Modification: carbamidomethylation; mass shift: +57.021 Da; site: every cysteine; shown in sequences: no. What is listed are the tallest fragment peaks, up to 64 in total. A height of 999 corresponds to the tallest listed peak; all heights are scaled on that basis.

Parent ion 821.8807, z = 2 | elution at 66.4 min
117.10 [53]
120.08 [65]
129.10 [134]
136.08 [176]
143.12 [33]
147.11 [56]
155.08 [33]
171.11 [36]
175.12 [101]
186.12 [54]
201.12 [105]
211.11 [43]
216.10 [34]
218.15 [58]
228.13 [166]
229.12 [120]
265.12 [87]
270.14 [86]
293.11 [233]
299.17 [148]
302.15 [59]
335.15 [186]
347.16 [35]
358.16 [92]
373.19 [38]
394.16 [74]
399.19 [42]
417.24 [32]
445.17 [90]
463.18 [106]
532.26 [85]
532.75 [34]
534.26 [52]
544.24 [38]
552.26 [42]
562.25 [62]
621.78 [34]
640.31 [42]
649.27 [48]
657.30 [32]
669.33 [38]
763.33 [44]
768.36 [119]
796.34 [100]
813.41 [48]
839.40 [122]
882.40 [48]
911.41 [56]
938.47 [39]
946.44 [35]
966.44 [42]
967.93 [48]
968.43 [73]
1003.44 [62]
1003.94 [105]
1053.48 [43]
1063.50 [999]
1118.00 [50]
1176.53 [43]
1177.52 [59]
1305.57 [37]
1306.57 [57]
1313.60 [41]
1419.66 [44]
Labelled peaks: 175.12 y1 +R | 335.15 y2 +C | 649.27 y6 | 796.34 y7 +F | 966.44 y9 +GI | 1063.50 y10 +P | 293.11 b2 +YE | 394.16 b3 +T | 463.18 b4-H2O | 562.25 b5-H2O | 265.12 a2 | 143.12 int GI-CO | 155.08 int PG | 171.11 int GI | 120.08 F immonium | 136.08 Y immonium
Best hit: YETSVPGIFAAGDCR (high, 99%)
Modifications: only the fixed ones; Molecular formula: C71H107N19O24S; Mass error: +0.7 ppm; Backbone bonds with an ion: 8 of 14; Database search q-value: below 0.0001; Measured neutral mass: 1641.747 Da
Probable co-eluting peptide: VQAVMAVSQELETENYHDIER, 3+, precursor 821.06. Ions: 228.13 b2 | 299.17 b3 | 417.24 y3 | 669.33 y5 | 946.44 y7 | 1176.53 y9 | 1305.57 y10

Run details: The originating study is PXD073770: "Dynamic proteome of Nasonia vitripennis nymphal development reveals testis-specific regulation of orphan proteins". organism=Nasonia vitripennis. Peptides were generated by digestion with trypsin. Data acquired on Q Exactive HF.